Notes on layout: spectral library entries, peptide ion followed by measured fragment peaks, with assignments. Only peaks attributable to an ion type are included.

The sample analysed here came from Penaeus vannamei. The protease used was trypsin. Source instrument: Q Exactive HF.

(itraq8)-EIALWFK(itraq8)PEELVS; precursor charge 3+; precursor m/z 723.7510
159.091 <0.730> W immonium,
205.118 <0.134> y2,
305.209 <0.324> whole tag,
356.145 <0.852> int PEE,
434.252 <0.628> b1,
469.228 <0.536> int PEEL,
519.337 <0.093> a2,
547.336 <0.354> b2,
568.299 <0.156> int PEELV,
618.375 <0.711> b3,
673.342 <0.113> y6,
731.461 <0.713> b4,
748.955 <1.000> b7++,
766.451 <0.094> int WFK(itraq8),
917.542 <0.266> b5,
926.524 <0.164> b10++,
1064.606 <0.167> b6
Probability: 0.99

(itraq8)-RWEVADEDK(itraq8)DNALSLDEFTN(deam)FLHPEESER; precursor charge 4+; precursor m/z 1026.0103
110.072 <0.423> H immonium,
175.119 <0.251> y1,
373.669 <0.054> y6++,
391.195 <0.064> y3,
398.219 <0.067> int FLH,
433.196 <0.060> y7-H2O++,
442.199 <0.222> y7++,
520.236 <0.076> y4,
531.288 <0.141> b6++,
572.277 <0.175> y9++,
629.792 <0.068> y10++,
680.021 <0.102> b12+++,
746.331 <1.000> y6,
822.762 <0.137> b16+++,
865.778 <0.109> b17+++,
883.391 <0.281> y7,
926.982 <0.104> b10++,
996.476 <0.128> y8,
1019.526 <0.098> b12++,
1021.748 <0.079> precursor-NH3++++,
1021.998 <0.100> precursor-NH3++++ iso1,
1061.567 <0.134> b6,
1076.069 <0.081> b13++,
1110.579 <0.078> b14-H2O++,
1143.545 <0.102> y9,
1233.643 <0.138> b16++,
1258.567 <0.167> y10,
1298.163 <0.098> b17++,
1305.633 <0.107> b8,
1359.617 <0.078> y11,
1479.726 <0.053> b20++
Probability: 0.99

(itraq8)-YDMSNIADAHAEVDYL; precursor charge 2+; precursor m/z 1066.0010
110.072 <1.000> H immonium,
136.076 <0.262> Y immonium,
181.109 <0.072> int AH-CO,
201.086 <0.064> int AE,
209.103 <0.208> int AH,
280.138 <0.060> int AHA,
338.145 <0.083> int HAE,
395.165 <0.068> int ADAH,
409.180 <0.091> int AHAE,
440.280 <0.078> a1,
468.272 <0.248> b1,
583.298 <0.376> b2,
711.833 <0.294> b10++,
714.340 <0.114> b3,
747.352 <0.250> b11++,
811.874 <0.415> b12++,
861.411 <0.073> b13++,
915.415 <0.262> b5,
918.921 <0.233> b14++,
1028.505 <0.134> b6,
1099.538 <0.080> b7,
1214.563 <0.328> b8,
1285.603 <0.384> b9
Probability: 0.99

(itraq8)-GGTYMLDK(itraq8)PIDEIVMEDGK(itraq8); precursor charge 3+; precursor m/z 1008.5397
136.076 <0.410> Y immonium,
326.171 <0.144> int PID,
362.231 <0.265> b1,
451.315 <0.365> y1,
455.215 <0.130> int PIDE,
508.338 <1.000> y2,
520.302 <0.154> b3,
623.366 <0.268> y3,
683.367 <0.236> b4,
737.910 <0.490> b8++,
752.410 <0.227> y4,
814.407 <0.286> b5,
842.983 <0.144> b10++,
883.448 <0.377> y5,
900.499 <0.426> b11++,
927.491 <0.187> b6,
965.020 <0.355> b12++,
982.519 <0.292> y6,
991.559 <0.397> y12++,
1021.557 <0.226> b13++,
1042.516 <0.834> b7,
1071.093 <0.210> b14++,
1224.641 <0.199> y8,
1258.657 <0.134> b17++,
1549.817 <0.203> y11
Probability: 0.99